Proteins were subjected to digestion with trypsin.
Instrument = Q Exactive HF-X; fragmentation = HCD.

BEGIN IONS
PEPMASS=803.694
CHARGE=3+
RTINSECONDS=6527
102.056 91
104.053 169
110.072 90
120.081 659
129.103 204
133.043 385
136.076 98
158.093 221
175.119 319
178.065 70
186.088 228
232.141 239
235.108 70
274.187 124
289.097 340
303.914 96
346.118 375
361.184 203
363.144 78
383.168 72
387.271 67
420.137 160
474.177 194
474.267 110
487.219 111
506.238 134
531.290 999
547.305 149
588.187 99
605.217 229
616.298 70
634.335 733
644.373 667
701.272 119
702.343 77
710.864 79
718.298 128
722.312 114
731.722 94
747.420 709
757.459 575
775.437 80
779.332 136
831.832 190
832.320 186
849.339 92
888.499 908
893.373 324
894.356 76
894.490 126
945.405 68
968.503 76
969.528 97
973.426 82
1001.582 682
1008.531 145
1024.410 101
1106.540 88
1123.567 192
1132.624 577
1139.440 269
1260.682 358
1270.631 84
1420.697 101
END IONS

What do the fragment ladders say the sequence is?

The uncharged mass of the precursor at m/z 803.694 (3+) is 2408.060 Da.

y fragments, read from the C-terminus, starting with one water and one proton (19.018):
y1 175.119: +156.101 = R
y2 274.187: +99.068 = V
y3 387.271: +113.084 = L/I
y4 547.305: +160.034 = C(+57.02)
y5 634.335: +87.030 = S
y6 747.420: +113.085 = L/I
y7 894.490: +147.070 = F
y8 1008.531: +114.041 = N
y9 1123.567: +115.036 = D
y10 1270.631: +147.064 = F
Final y -> MH+: 1138.44 = an unassigned stretch

The b-ion series, read from the N-terminus, with a start of 1.007 (one proton):
b 506.238: +505.231 = an unassigned stretch
b 722.312: +216.074 = tentatively D + T, or E + S, order unknown
b 779.332: +57.020 = G
b 893.373: +114.041 = N
b 1024.410: +131.037 = M
b 1139.440: +115.030 = D

Reading, N- to C-terminus: [gap 505.231][gap 216.074]GNMDFDNFLSC(cam)LVR (unresolved stretches are given as masses). Each L may be isoleucine.

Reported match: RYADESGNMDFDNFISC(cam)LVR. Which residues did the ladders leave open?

505.231: RYAD, 505.228 by calculation
216.074: ES, 216.075 by calculation
The peptide's calculated mass is 2408.053 Da.

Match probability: 0.99
Annotated peaks:
  175.119 y1 +R
  274.187 y2 +V
  387.271 y3 +L
  547.305 y4 +C(cam)
  634.335 y5 +S
  747.420 y6 +I
  894.490 y7 +F
  1008.531 y8 +N
  1123.567 y9 +D
  1270.631 y10 +F
  506.238 b4
  722.312 b6 +ES
  779.332 b7 +G
  893.373 b8 +N
  1024.410 b9 +M
  1139.440 b10 +D
  701.272 b12++ +FD
  831.832 b14++ +NF
  158.093 y1-NH3
  1106.540 y9-NH3
  102.056 E immonium
  104.053 M immonium
  120.081 F immonium
  133.043 C(cam) immonium
  136.076 Y immonium
Likely also present: NAC(cam)QMLMILGLEGR (2+), giving b2 186.088, y2 232.141, b3 346.118, y3 361.184, b4 474.177, y4 474.267, y5 531.290, b5 605.217, y6 644.373, b6 718.298, y7 757.459, b7 849.339, y8 888.499, y9 1001.582, y10 1132.624, y11 1260.682